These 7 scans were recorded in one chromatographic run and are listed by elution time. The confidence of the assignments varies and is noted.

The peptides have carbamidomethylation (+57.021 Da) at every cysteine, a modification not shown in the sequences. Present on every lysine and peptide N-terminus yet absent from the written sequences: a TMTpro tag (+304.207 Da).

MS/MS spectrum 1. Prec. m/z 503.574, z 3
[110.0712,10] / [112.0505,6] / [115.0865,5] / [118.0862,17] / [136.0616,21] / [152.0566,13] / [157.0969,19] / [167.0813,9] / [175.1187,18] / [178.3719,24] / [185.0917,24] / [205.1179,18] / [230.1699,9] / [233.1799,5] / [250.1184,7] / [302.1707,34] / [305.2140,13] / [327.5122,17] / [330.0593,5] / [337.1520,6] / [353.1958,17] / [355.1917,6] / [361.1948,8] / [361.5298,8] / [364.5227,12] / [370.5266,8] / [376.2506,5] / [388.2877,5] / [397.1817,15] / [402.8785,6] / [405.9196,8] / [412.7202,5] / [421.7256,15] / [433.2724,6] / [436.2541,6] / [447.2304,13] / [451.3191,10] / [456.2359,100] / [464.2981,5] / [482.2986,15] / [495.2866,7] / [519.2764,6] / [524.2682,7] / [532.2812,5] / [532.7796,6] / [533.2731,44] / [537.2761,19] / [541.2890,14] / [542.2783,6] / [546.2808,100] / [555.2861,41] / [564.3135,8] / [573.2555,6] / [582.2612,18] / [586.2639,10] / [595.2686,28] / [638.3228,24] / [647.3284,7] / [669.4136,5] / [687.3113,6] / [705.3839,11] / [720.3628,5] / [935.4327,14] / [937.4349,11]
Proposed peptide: ERDHS(+79.97)PTPSV
Match confidence: 0.95
Chemical formula: C54[13C]7H99N16[15N]2O24P
Calculated mass: 1507.6993 Da
Taxon: Mus musculus
Measured neutral mass: 1507.700 Da
Residues whose order the peaks leave open: E1-D3, S5-T7
Fragment annotation: 456.2359 b5-H3PO4^2+, 555.2861 b7-H3PO4^2+, 302.1707 y3, 595.2686 b7-H2O^2+, 205.1179 y2, 353.1958 b3^2+, 118.0862 y1, 421.7256 b4^2+, 305.2140 tag ion, 705.3839 b3, 110.0712 imm(H), 647.3284 b9-H3PO4^2+, 687.3113 b9-H2O^2+, 412.7202 b4-H2O^2+

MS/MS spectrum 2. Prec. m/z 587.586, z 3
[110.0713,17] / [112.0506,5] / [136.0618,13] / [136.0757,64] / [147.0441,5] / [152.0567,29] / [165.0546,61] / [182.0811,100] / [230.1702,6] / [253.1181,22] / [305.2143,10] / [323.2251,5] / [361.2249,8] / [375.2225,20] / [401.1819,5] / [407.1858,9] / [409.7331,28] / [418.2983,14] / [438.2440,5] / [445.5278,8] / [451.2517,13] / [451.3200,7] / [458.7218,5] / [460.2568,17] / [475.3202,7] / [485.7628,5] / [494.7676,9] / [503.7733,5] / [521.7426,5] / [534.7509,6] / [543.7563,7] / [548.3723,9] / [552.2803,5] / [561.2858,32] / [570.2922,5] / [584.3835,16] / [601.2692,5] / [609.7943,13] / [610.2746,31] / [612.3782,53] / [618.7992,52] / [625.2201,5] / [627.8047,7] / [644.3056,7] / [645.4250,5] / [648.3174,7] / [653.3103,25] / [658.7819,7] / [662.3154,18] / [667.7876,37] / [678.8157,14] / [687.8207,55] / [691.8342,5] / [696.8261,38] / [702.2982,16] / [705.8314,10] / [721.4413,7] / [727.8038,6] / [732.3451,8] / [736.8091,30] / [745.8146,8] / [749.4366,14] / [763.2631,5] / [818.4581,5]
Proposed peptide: IGHHS(+79.97)TSDDSSAY
Match confidence: 0.98
Chemical formula: C64[13C]7H107N18[15N]2O30P
Calculated mass: 1759.7375 Da
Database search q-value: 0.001
Taxon: Mus musculus
Measured neutral mass: 1759.736 Da
Residues whose order the peaks leave open: T6-D8
Fragment annotation: 182.0811 y1, 136.0757 imm(Y), 612.3782 b3, 618.7992 b9-H3PO4^2+, 667.7876 b9^2+, 561.2858 b8-H3PO4^2+, 610.2746 b8^2+, 409.7331 b5-H3PO4^2+, 253.1181 y2, 375.2225 b4^2+, 662.3154 b10-H3PO4^2+, 110.0713 imm(H), 460.2568 b6-H3PO4^2+, 584.3835 a3, 702.2982 b10-H2O^2+, 418.2983 b1, 749.4366 b4, 705.8314 b11-H3PO4^2+, 305.2143 tag ion, 745.8146 b11-H2O^2+, 721.4413 a4, 658.7819 b9-H2O^2+, 475.3202 b2, 543.7563 b7-H2O^2+, 601.2692 b8-H2O^2+, 503.7733 b7-H3PO4^2+, 818.4581 b5-H3PO4, 458.7218 b5^2+

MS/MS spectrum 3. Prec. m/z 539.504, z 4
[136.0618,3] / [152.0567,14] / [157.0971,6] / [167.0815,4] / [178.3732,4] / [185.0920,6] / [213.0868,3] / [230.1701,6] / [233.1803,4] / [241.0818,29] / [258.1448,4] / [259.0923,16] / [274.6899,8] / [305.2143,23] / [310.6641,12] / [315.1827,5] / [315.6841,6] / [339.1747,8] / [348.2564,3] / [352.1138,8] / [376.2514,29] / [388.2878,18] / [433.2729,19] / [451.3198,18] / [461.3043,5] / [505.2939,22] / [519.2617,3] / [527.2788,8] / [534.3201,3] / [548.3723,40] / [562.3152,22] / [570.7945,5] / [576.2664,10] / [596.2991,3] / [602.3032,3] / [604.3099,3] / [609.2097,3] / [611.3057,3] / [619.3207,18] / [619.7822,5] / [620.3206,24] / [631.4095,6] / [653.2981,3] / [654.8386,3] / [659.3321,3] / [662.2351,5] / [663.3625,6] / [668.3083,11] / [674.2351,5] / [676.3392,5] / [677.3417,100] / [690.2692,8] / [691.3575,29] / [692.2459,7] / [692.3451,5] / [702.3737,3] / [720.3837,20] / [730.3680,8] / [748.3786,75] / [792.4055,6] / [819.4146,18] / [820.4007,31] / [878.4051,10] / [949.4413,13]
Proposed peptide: no confident match
Measured neutral mass: 2153.987 Da

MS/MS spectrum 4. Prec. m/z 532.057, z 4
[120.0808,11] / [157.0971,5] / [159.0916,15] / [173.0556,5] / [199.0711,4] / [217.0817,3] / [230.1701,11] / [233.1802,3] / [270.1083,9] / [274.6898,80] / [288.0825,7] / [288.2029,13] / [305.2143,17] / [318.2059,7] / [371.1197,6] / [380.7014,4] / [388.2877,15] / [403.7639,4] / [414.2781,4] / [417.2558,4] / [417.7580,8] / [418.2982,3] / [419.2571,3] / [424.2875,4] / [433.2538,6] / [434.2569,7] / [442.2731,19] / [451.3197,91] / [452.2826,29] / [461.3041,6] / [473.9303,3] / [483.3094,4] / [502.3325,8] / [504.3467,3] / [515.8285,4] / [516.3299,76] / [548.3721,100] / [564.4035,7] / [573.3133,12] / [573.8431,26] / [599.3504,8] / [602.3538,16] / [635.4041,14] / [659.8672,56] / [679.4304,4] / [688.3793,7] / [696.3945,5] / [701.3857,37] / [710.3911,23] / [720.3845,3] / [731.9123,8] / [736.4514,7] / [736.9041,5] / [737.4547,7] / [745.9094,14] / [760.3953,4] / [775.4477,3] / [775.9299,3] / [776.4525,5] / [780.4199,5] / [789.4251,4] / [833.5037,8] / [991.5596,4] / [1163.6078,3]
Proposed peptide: FFKN(+0.98)GDTASPK
Match confidence: 0.99
Chemical formula: C79[13C]21H156N16[15N]6O27
Calculated mass: 2124.2037 Da
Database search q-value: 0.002
Taxon: Mus musculus
Measured neutral mass: 2124.199 Da
Residues whose order the peaks leave open: none
Fragment annotation: 548.3721 y2, 451.3197 y1, 274.6898 y2^2+, 516.3299 b3^2+, 659.8672 b6^2+, 701.3857 b7-H2O^2+, 452.2826 b1, 573.8431 b4^2+, 710.3911 b7^2+, 305.2143 tag ion, 602.3538 b5^2+, 635.4041 y3, 745.9094 b8^2+, 120.0808 imm(F), 599.3504 b2, 318.2059 y3^2+, 288.0825 internal N(+0.98)GD, 780.4199 b9-H2O^2+, 173.0556 internal N(+0.98)G, 736.9041 b8-H2O^2+, 789.4251 b9^2+, 199.0711 internal DT-H2O, 424.2875 a1, 720.3845 internal KN(+0.98)GD, 217.0817 internal DT

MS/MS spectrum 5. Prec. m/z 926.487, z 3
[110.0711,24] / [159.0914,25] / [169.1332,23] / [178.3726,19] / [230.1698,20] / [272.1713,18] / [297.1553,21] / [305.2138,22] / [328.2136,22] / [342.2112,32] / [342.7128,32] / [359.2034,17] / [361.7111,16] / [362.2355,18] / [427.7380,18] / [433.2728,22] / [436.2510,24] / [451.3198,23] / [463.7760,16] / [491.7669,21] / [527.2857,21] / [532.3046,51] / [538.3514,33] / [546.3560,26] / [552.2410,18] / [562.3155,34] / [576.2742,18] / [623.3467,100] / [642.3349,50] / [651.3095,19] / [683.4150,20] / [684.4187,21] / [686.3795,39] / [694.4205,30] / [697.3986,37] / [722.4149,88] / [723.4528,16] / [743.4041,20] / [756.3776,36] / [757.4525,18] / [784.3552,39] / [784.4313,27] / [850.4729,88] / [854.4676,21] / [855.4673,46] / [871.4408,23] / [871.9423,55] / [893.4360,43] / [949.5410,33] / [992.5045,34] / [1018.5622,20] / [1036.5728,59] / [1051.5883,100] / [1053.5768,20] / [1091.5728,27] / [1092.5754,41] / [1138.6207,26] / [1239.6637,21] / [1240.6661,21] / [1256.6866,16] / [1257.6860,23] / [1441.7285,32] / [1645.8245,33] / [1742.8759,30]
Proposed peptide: GFGGVQVSPPNENVVVHNPSRPW
Match confidence: 0.99
Chemical formula: C119[13C]7H190N34[15N]2O35
Calculated mass: 2776.4370 Da
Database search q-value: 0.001
Measured neutral mass: 2776.439 Da
Residues whose order the peaks leave open: F2-G4, P9-V14, P19-W23
Fragment annotation: 623.3467 b4, 850.4729 b6, 722.4149 b5, 1036.5728 b8, 642.3349 y5, 893.4360 y7, 756.3776 y6, 992.5045 y8, 949.5410 b7, 694.4205 a5, 1091.5728 y9, 159.0914 imm(W), 110.0711 imm(H), 871.4408 y15^2+, 305.2138 tag ion, 1018.5622 b8-H2O, 651.3095 internal PPNENV, 552.2410 internal PPNEN, 362.2355 b1

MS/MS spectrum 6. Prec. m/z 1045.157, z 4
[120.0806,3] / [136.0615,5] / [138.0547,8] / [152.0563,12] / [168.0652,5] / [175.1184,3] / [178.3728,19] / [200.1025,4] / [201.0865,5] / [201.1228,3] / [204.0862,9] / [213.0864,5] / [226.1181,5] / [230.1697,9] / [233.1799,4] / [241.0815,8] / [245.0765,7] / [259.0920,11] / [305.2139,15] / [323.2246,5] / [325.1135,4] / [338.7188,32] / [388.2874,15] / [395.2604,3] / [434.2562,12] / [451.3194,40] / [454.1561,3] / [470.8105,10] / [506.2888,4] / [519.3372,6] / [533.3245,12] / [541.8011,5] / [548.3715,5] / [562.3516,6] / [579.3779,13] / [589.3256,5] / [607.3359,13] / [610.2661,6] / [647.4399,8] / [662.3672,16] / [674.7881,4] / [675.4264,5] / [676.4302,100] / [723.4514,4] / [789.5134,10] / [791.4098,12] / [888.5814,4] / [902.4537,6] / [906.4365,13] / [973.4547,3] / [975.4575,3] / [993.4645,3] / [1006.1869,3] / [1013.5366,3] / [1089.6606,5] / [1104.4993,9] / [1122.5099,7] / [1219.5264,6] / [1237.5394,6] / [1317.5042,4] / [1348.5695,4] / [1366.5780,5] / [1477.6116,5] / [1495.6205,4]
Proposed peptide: EVEEDSEDEEM(+15.99)S(+79.97)EDEDDS(+79.97)S(+79.97)GEEEVVIPQK
Match confidence: 0.75
Measured neutral mass: 4176.599 Da
Fragment annotation: 676.4302 y3, 451.3194 y1, 338.7188 y3^2+, 662.3672 b3, 305.2139 tag ion, 906.4365 b5, 579.3779 y2, 434.2562 b1, 791.4098 b4, 533.3245 b2, 259.0920 internal EE, 789.5134 y4, 1104.4993 b7-H2O, 241.0815 internal EE-H2O, 1122.5099 b7, 245.0765 internal ED, 562.3516 y2-NH3, 1237.5394 b8, 1219.5264 b8-H2O, 1366.5780 b9, 1477.6116 b10-H2O, 226.1181 internal PQ, 1348.5695 b9-H2O, 1495.6205 b10, 888.5814 y5, 975.4575 b6-H2O, 395.2604 y4^2+, 993.4645 b6

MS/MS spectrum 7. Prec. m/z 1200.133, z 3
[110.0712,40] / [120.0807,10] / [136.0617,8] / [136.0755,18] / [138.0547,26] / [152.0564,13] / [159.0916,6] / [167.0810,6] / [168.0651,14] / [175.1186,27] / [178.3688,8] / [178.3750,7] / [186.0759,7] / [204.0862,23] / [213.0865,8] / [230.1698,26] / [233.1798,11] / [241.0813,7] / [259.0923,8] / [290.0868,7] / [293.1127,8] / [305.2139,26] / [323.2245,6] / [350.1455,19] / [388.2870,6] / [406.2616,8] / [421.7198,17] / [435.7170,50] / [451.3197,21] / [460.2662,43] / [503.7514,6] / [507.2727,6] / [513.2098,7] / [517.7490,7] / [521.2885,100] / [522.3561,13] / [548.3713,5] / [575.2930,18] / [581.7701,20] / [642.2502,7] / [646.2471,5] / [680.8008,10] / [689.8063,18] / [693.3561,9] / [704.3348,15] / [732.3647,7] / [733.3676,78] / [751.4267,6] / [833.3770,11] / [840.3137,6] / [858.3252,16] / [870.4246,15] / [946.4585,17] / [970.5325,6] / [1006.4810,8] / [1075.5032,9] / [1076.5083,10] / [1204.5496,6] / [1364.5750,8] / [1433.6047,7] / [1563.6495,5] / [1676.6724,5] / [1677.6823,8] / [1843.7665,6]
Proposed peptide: TDPDHYETDY(+79.97)TTGGES(+79.97)CEELEEDWVR at M+1
Match confidence: 0.30
Alternatives: TDPDHYETDYTT(+79.97)GGES(+79.97)CEELEEDWVR at M+1 (0.25); TDPDHYET(+79.97)DYTTGGES(+79.97)CEELEEDWVR at M+1 (0.20); TDPDHYETDYT(+79.97)TGGES(+79.97)CEELEEDWVR at M+1 (0.15)
Positional isomers that this scan does not fully resolve.
Taxon: Mus musculus
Measured neutral mass: 3597.377 Da (M+1 peak)
Fragment annotation under the best match: 521.2885 b2, 733.3676 b4, 435.7170 b5^2+, 460.2662 y3, 110.0712 imm(H), 175.1186 y1, 305.2139 tag ion, 581.7701 b7^2+, 350.1455 internal PDH, 575.2930 y4, 136.0755 imm(Y), 689.8063 b9^2+, 946.4585 y7, 704.3348 y5, 870.4246 b5, 833.3770 y6, 1076.5083 y8 isotope, 680.8008 b9-H2O^2+, 1075.5032 y8, 1677.6823 y14-H3PO4 isotope, 406.2616 b1, 213.0865 internal DP, 1364.5750 y10, 259.0923 internal EE, 293.1127 internal YE, 241.0813 internal EE-H2O, 642.2502 internal PDHYE, 513.2098 internal PDHY, 1433.6047 y11-H3PO4, 1204.5496 y9, 159.0916 imm(W), 1676.6724 y14-H3PO4

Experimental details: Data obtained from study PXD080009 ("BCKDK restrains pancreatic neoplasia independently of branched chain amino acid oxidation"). Sample organism: Mus musculus. The sample: material: pancreas tissue; extract: phosphopeptide enrichment (Fe-NTA). Peptides were produced with trypsin as the protease. Spectra from Orbitrap Fusion Lumos, fragmentation method HCD.